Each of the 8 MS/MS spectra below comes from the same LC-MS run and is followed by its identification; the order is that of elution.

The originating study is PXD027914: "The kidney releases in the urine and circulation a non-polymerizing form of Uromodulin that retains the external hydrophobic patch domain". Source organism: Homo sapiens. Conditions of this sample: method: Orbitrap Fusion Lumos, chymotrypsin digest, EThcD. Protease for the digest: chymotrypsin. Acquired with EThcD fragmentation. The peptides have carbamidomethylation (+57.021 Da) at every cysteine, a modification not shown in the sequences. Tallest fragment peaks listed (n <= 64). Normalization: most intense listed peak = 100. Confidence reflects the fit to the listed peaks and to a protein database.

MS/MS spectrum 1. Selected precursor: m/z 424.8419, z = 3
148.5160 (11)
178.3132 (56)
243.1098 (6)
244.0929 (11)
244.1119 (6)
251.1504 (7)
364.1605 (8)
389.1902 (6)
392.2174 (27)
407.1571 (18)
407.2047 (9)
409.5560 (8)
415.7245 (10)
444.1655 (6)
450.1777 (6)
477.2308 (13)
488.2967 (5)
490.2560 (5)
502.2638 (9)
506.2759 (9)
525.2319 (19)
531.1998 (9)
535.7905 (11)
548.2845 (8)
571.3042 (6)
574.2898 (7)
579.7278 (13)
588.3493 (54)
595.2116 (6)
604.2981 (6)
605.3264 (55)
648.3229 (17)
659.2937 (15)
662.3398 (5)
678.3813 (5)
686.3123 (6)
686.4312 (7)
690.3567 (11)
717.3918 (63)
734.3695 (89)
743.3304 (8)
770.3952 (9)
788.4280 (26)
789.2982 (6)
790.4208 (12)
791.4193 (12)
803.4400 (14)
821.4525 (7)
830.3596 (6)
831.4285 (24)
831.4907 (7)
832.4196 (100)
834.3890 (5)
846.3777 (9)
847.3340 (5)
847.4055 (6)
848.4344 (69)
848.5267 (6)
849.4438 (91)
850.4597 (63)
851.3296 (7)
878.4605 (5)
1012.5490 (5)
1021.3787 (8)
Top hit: HCESKCDSHL
Estimated confidence: fairly confident
PTMs: only the fixed ones
Chemical formula: C49H77N17O19S2
Precursor mass error: +1.2 ppm
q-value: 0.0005
Source protein: Neural cell adhesion molecule L1-like protein (CHL1, O00533)
Order not shown by the fragments: H1-E3, C6-S8
Fragment annotation:
y7: 846.3777
z6: 743.3304
z7: 830.3596
c3: 444.1655
c4: 531.1998
c5: 659.2937
c8: 1021.3787
c9++: 579.7278
y2-H2O: 251.1504

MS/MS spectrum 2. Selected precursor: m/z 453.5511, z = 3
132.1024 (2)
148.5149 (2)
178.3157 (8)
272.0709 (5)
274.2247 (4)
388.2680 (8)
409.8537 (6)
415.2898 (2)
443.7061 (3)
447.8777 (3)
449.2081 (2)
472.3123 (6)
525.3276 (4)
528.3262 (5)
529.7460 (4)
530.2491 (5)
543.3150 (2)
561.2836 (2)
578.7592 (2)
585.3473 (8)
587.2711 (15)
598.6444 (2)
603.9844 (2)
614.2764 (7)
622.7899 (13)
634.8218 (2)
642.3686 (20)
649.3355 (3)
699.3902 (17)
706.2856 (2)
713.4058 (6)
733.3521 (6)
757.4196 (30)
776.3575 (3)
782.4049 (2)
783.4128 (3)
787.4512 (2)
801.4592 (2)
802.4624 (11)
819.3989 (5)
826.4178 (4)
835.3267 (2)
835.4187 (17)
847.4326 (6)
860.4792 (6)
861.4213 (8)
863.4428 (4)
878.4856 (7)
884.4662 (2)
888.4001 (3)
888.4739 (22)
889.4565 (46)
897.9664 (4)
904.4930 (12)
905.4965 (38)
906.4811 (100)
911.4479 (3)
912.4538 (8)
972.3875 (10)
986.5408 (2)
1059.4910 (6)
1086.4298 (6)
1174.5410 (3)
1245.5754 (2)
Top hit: KKNHEEEM(+15.99)NAL
Estimated confidence: confident
PTMs: oxidation on M8
Chemical formula: C55H91N17O21S
Precursor mass error: +1.4 ppm
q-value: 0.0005
Order not shown by the fragments: none
Fragment annotation:
y1: 132.1024
z6: 706.2856
z7: 835.3267
z8: 972.3875
z9: 1086.4298
b9++: 578.7592
b10++: 614.2764
c2: 274.2247
c3: 388.2680
c4: 525.3276
c6: 783.4128
c7: 912.4538
c8: 1059.4910
c8++: 530.2491
c9++: 587.2711
c10++: 622.7899
z4+H: 449.2081
c6-H: 782.4049
c7-H: 911.4479
prec-NH3+++: 447.8777

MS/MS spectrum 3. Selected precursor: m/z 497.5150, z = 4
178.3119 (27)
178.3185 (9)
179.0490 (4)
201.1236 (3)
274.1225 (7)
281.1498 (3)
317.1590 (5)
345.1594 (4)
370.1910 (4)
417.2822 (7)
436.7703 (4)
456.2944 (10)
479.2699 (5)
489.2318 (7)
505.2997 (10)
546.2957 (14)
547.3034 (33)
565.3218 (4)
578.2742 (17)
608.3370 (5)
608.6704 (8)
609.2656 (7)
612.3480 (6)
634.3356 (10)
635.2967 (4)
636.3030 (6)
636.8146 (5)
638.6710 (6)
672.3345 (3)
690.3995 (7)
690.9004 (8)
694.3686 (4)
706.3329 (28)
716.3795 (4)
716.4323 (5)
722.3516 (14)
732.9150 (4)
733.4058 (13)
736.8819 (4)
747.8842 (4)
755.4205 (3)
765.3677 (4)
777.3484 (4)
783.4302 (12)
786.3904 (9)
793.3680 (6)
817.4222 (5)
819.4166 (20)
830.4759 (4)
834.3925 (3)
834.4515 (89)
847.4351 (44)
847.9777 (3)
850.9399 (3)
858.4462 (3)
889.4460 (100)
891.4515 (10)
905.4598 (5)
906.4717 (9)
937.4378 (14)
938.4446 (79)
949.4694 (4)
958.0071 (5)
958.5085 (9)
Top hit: GLTKEVARHDVREGKEY
Estimated confidence: fairly confident
PTMs: none
Chemical formula: C85H139N27O28
Precursor mass error: +1.3 ppm
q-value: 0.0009
Source protein: N-acetylmuramoyl-L-alanine amidase (PGLYRP2, Q96PD5)
Order not shown by the fragments: L2-T3, E5-V6, D10-V11, E13-G14
Fragment annotation:
y14++: 858.4462
z5: 609.2656
z6: 765.3677
z10++: 636.8146
z11++: 672.3345
z13++: 786.3904
z16+++: 638.6710
c4: 417.2822
c7: 716.4323
c8++: 436.7703
c9++: 505.2997
c11++: 612.3480
c12++: 690.3995
c14++: 783.4302
c15+++: 565.3218
c16+++: 608.3370
c16+++ 13C: 608.6704
c12++ 13C: 690.9004

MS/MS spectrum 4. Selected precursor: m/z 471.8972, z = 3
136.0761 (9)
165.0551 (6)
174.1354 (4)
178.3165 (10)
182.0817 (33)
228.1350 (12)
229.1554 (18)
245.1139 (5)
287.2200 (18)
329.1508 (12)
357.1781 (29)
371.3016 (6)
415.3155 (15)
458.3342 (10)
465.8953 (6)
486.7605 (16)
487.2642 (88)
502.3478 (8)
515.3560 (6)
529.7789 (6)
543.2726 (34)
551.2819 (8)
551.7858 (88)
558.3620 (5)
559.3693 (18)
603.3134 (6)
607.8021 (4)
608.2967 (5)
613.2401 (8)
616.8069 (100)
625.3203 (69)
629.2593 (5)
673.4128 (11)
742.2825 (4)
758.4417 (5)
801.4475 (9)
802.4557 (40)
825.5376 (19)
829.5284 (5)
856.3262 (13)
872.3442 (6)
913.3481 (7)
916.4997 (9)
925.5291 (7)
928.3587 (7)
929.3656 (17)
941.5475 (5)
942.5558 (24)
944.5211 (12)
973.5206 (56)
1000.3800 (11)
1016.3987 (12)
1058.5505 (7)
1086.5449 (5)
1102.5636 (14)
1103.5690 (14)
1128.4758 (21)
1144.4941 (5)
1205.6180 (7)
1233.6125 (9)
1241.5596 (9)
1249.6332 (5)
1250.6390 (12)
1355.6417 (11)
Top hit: RIKSGNENGEFY
Estimated confidence: confident
PTMs: none
Chemical formula: C61H92N18O21
Precursor mass error: +0.9 ppm
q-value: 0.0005
Source protein: EGF-containing fibulin-like extracellular matrix protein 1 (EFEMP1, Q12805)
Order not shown by the fragments: none
Fragment annotation:
y1: 182.0817
y2: 329.1508
y5: 629.2593
y7: 872.3442
y8: 929.3656
y9: 1016.3987
y10: 1144.4941
z5: 613.2401
z6: 742.2825
z7: 856.3262
z8: 913.3481
z9: 1000.3800
z10: 1128.4758
z11: 1241.5596
b10++: 543.2726
b11++: 616.8069
c1: 174.1354
c2: 287.2200
c3: 415.3155
c4: 502.3478
c5: 559.3693
c6: 673.4128
c7: 802.4557
c8: 916.4997
c9: 973.5206
c9++: 487.2642
c10: 1102.5636
c10++: 551.7858
c11: 1249.6332
c11++: 625.3203
b11-H2O++: 607.8021
b11-NH3++: 608.2967
c5-H: 558.3620
c7-H: 801.4475
prec-H2O+++: 465.8953
imm Y: 136.0761
c10 13C: 1103.5690

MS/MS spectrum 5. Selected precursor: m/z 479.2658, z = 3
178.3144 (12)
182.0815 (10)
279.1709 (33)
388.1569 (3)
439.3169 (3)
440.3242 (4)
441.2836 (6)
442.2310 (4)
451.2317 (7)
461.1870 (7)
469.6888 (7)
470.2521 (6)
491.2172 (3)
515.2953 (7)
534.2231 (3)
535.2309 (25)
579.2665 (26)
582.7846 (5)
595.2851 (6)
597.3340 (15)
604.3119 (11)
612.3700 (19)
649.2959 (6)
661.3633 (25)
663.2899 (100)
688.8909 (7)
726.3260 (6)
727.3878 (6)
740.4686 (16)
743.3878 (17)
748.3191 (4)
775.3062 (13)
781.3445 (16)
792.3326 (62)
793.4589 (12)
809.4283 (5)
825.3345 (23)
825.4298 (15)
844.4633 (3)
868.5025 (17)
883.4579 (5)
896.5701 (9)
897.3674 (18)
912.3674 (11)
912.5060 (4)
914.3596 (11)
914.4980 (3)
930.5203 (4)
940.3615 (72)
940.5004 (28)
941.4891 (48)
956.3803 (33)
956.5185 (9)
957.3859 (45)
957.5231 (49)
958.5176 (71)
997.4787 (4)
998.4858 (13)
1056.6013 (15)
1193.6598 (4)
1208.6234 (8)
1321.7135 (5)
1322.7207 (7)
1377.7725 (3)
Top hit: VLLPDGKRCHQL
Estimated confidence: fairly confident
PTMs: only the fixed ones
Chemical formula: C62H106N20O17S
Precursor mass error: -0.7 ppm
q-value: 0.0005
Source protein: Pro-epidermal growth factor (EGF, P01133)
Order not shown by the fragments: V1-L2, L3-P4, D5-G6
Fragment annotation:
z6: 825.4298
z8: 997.4787
z10++: 604.3119
c4: 440.3242
c6: 612.3700
c7: 740.4686
c8: 896.5701
c9: 1056.6013
c10: 1193.6598
c10++: 597.3340
c11: 1321.7135
c11++: 661.3633
z7+H: 883.4579
z8+H: 998.4858
z10+H: 1208.6234
c4-H: 439.3169
c11 13C: 1322.7207

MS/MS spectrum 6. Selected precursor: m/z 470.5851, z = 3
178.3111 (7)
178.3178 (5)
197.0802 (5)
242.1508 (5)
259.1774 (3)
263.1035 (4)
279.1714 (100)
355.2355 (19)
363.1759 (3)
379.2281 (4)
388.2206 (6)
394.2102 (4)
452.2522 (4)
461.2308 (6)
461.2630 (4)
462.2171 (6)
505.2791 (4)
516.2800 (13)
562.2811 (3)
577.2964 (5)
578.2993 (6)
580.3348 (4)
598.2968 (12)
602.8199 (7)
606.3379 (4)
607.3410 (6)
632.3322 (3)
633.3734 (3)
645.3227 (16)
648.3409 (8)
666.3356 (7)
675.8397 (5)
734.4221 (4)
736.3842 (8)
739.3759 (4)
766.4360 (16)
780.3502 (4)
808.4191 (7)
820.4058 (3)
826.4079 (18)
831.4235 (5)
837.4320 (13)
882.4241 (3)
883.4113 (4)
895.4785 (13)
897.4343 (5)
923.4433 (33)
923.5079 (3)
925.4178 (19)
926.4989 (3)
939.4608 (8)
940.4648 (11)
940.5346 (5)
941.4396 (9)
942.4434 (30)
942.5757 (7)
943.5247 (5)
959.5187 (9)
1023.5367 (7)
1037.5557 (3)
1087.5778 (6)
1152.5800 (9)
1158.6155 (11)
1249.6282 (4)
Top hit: LQEQESVKQAHL
Estimated confidence: confident
PTMs: none
Chemical formula: C60H100N18O21
Precursor mass error: +1.7 ppm
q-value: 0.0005
Source protein: Desmoplakin (DSP, P15924)
Order not shown by the fragments: L1-Q2, S6-V7
Fragment annotation:
z5: 580.3348
z7: 766.4360
z8: 895.4785
z9: 1023.5367
z10: 1152.5800
b2: 242.1508
c2: 259.1774
c3: 388.2206
c4: 516.2800
c5: 645.3227
c7: 831.4235
c8: 959.5187
c9: 1087.5778
c10: 1158.6155
c11++: 648.3409

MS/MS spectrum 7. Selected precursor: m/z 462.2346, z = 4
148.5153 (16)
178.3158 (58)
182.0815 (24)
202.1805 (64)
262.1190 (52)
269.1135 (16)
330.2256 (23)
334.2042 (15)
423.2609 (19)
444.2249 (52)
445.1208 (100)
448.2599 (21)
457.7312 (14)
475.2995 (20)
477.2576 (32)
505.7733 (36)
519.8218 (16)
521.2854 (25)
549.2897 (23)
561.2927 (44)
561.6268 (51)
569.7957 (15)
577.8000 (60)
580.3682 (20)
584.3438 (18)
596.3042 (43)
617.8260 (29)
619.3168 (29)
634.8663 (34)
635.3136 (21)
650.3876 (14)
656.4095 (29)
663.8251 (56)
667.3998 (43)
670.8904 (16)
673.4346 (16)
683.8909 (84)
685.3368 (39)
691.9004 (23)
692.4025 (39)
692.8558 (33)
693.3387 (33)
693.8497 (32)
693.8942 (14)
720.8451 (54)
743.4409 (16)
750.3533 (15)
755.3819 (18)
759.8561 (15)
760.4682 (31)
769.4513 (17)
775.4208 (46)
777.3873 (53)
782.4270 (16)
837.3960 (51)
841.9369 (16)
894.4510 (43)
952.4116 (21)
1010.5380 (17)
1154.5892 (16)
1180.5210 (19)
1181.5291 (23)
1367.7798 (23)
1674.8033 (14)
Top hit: VGRLHSDIDSGDGNIKY
Estimated confidence: confident
PTMs: none
Chemical formula: C78H124N24O28
Precursor mass error: +4.1 ppm
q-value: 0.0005
Source protein: Cadherin-11 (CDH11, P55287)
Order not shown by the fragments: V1-R3, L4-H5
Fragment annotation:
y1: 182.0815
y3: 423.2609
z4: 521.2854
z6: 693.3387
z7: 750.3533
z9: 952.4116
z11: 1180.5210
c3: 330.2256
c5: 580.3682
c6: 667.3998
c6++: 334.2042
c7: 782.4270
c8++: 448.2599
c9: 1010.5380
c9++: 505.7733
c10++: 549.2897
c11: 1154.5892
c11++: 577.8000
c12++: 635.3136
c13++: 663.8251
c14++: 720.8451
c15++: 777.3873
c16+++: 561.2927
z11+H: 1181.5291
z15+H: 1674.8033
prec-H2O++++: 457.7312
c16+++ 13C: 561.6268

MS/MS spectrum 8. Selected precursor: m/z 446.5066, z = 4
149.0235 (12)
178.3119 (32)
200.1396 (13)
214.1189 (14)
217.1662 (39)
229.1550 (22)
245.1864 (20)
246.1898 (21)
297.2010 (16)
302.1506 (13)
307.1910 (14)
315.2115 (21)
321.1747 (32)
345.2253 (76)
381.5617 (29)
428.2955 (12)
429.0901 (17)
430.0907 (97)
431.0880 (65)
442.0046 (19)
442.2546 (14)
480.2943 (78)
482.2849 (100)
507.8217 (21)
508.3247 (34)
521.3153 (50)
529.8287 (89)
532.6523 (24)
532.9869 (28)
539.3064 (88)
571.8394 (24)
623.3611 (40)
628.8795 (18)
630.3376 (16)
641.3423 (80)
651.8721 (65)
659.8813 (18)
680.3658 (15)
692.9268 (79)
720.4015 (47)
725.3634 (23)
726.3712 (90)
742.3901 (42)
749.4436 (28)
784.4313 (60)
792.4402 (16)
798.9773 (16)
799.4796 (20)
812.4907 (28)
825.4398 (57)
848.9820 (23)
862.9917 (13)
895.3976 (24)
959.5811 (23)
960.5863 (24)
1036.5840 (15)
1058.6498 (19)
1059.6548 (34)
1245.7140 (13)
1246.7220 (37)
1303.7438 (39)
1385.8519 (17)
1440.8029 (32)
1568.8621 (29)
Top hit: AKQHGIPIPVTPKNPW
Estimated confidence: confident
PTMs: none
Chemical formula: C84H131N23O20
Precursor mass error: +1.8 ppm
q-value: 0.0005
Source protein: Argininosuccinate synthase (ASS1, P00966)
Order not shown by the fragments: A1-K2, I6-P7, I8-P9
Fragment annotation:
y2: 302.1506
y5: 641.3423
y5++: 321.1747
y6: 742.3901
y12++: 659.8813
y14++: 792.4402
z6: 726.3712
z7: 825.4398
z11: 1245.7140
z11++: 623.3611
z12++: 651.8721
z13++: 720.4015
z14++: 784.4313
b2: 200.1396
b10++: 521.3153
b11++: 571.8394
b11+++: 381.5617
c2: 217.1662
c3: 345.2253
c4: 482.2849
c5: 539.3064
c7: 749.4436
c9: 959.5811
c9++: 480.2943
c10: 1058.6498
c10++: 529.8287
c12++: 628.8795
c13++: 692.9268
c15+++: 532.6523
y6-NH3: 725.3634
z9+H: 1036.5840
z11+H: 1246.7220
z12+H: 1303.7438
z13+H: 1440.8029
z14+H: 1568.8621
prec-H2O++++: 442.0046
prec-NH3++++: 442.2546
c15+++ 13C: 532.9869
c9 13C: 960.5863